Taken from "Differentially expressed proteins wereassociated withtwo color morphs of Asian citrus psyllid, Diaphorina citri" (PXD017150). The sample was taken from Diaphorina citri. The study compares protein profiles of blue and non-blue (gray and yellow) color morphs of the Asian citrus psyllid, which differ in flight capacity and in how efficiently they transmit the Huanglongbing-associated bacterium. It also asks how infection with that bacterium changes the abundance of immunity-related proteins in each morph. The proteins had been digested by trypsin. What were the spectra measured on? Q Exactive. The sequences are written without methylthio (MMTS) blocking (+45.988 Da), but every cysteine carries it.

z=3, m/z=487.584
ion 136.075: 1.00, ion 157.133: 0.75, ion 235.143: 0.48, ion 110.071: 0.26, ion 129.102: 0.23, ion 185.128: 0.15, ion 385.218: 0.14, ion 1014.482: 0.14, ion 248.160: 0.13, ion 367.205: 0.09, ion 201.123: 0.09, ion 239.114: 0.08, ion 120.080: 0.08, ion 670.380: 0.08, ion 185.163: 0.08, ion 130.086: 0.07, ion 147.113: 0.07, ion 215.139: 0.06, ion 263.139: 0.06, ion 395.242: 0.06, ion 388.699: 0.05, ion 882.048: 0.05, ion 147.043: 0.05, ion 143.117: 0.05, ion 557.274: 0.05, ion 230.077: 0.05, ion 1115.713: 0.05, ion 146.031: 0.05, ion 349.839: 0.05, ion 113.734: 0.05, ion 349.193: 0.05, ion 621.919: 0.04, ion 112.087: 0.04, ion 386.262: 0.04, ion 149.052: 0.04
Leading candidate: AIYVDNDSVVHTK (secure)
Molecular formula: C64H101N17O22
Monoisotopic mass: 1459.7307 Da
Intensity explained: 80%
Backbone bonds with an ion: 7 of 12
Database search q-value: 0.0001
Protein match: Uncharacterized protein LOC113465309 (LOC113465309, A0A3Q0IPQ3)
Observed mass: 1459.730 Da
Residues whose order the peaks leave open: A1-I2, D5-D7, S8-V10
What each peak is:
m/z 136.075: Imm-Y
m/z 157.133: a(2)
m/z 235.143: int(YV-CO)
m/z 110.071: Imm-H
m/z 129.102: y(1)-H2O
m/z 185.128: b(2)
m/z 385.218: y(3)
m/z 1014.482: y(9)
m/z 248.160: y(2)
m/z 367.205: y(3)-H2O
m/z 239.114: int(HT)
m/z 670.380: y(6)
m/z 130.086: y(1)-NH3
m/z 147.113: y(1)
m/z 263.139: int(YV)
m/z 557.274: y(10) 2+
m/z 230.077: int(DN)